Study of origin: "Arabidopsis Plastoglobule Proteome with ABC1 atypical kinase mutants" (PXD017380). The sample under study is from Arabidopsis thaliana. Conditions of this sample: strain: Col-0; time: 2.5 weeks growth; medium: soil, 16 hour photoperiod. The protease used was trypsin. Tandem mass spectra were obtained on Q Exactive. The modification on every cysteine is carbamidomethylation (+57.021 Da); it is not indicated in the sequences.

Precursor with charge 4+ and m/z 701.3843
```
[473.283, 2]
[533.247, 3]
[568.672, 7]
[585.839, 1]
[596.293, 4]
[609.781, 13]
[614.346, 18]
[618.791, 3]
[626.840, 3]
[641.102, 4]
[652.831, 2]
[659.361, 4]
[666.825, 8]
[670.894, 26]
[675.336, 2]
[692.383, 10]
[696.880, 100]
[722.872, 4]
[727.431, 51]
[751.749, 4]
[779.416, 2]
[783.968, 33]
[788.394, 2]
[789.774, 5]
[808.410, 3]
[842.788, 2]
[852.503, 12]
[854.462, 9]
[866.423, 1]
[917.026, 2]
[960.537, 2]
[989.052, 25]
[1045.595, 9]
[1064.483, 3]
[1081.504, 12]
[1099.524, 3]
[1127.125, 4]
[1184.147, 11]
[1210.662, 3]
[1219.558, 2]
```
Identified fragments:
y5 473.283
b5-NH3 533.247
y16^3 568.672
y11^2 585.839
y12^2 614.346
b11^2 618.791
y23^4 626.840
y24^4 641.102
b12-NH3^2 666.825
y13^2 670.894
b12^2 675.336
precursor-H2O^4 696.880
b13-H2O^2 722.872
y14^2 727.431
y21^3 751.749
b14-H2O^2 779.416
y15^2 783.968
y8 788.394
y22^3 789.774
b7-H2O 808.410
y16^2 852.503
y24^3 854.462
b8-NH3 866.423
y17^2 917.026
y18^2 960.537
y19^2 989.052
y20^2 1045.595
b10-H2O 1081.504
b10 1099.524
y21^2 1127.125
y22^2 1184.147
y12-NH3 1210.662
b11-NH3 1219.558
Sequence: QLGHNYIGSEHLLLGLLREGEGVAAR, probability 99%
Mods: none
Calculated mass: 2801.4937 Da
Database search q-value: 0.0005
Neutral mass: 2801.508 Da
Order not shown by the fragments: Q1-L2, L16-R18, E19-E21, G22-R26